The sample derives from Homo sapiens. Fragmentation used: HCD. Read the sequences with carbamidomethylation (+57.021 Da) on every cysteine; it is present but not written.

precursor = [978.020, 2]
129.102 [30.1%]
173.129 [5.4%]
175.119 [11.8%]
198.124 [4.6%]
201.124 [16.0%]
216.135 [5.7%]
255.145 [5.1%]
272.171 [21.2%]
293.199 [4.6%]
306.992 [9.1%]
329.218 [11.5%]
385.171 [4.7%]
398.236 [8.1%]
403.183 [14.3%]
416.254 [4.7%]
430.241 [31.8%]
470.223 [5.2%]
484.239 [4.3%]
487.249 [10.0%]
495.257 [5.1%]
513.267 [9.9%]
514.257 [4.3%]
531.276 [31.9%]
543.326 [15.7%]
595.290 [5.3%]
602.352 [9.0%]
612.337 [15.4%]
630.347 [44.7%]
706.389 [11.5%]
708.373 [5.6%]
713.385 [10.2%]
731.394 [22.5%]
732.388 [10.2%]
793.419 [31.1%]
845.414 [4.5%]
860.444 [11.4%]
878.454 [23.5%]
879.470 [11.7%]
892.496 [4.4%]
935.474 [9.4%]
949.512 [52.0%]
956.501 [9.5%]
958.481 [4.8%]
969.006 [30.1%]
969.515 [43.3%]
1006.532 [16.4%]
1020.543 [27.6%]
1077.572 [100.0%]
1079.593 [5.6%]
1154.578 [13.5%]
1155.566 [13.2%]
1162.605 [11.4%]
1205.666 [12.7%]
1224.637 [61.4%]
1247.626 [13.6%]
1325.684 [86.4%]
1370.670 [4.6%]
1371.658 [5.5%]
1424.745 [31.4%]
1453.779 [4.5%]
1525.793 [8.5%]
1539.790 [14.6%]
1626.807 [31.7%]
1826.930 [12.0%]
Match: KSISDVTFGAGVSYIGTPR 99%
Mods: none
Elemental formula: C87H139N23O28
Explained intensity: 83%
Cleavages seen: 17 of 18
Protein's organism: Homo sapiens
Observed mass: 1954.025 Da
Fragment ions:
129.102 [30.1%] ?
173.129 [5.4%] int SI-CO
175.119 [11.8%] y1
198.124 [4.6%] b2-H2O
201.124 [16.0%] int SI
216.135 [5.7%] b2
255.145 [5.1%] y2-NH3
272.171 [21.2%] y2
293.199 [4.6%] ?
306.992 [9.1%] ?
329.218 [11.5%] b3
385.171 [4.7%] ?
398.236 [8.1%] b4-H2O
403.183 [14.3%] int SISD
416.254 [4.7%] b4
430.241 [31.8%] y4
470.223 [5.2%] ?
484.239 [4.3%] ?
487.249 [10.0%] ?
495.257 [5.1%] b10-NH3++
513.267 [9.9%] b5-H2O
514.257 [4.3%] b5-NH3
531.276 [31.9%] b5
543.326 [15.7%] y5
595.290 [5.3%] ?
602.352 [9.0%] a6
612.337 [15.4%] b6-H2O
630.347 [44.7%] b6
706.389 [11.5%] y6
708.373 [5.6%] ?
713.385 [10.2%] b7-H2O
731.394 [22.5%] b7
732.388 [10.2%] ?
793.419 [31.1%] y7
845.414 [4.5%] ?
860.444 [11.4%] b8-H2O
878.454 [23.5%] b8
879.470 [11.7%] ?
892.496 [4.4%] y8
935.474 [9.4%] b9
949.512 [52.0%] y9
956.501 [9.5%] ?
958.481 [4.8%] ?
969.006 [30.1%] p-H2O++
969.515 [43.3%] p-H2O++ iso1
1006.532 [16.4%] b10
1020.543 [27.6%] y10
1077.572 [100.0%] y11
1079.593 [5.6%] ?
1154.578 [13.5%] ?
1155.566 [13.2%] ?
1162.605 [11.4%] b12
1205.666 [12.7%] ?
1224.637 [61.4%] y12
1247.626 [13.6%] ?
1325.684 [86.4%] y13
1370.670 [4.6%] ?
1371.658 [5.5%] ?
1424.745 [31.4%] y14
1453.779 [4.5%] ?
1525.793 [8.5%] b15
1539.790 [14.6%] y15
1626.807 [31.7%] y16
1826.930 [12.0%] y18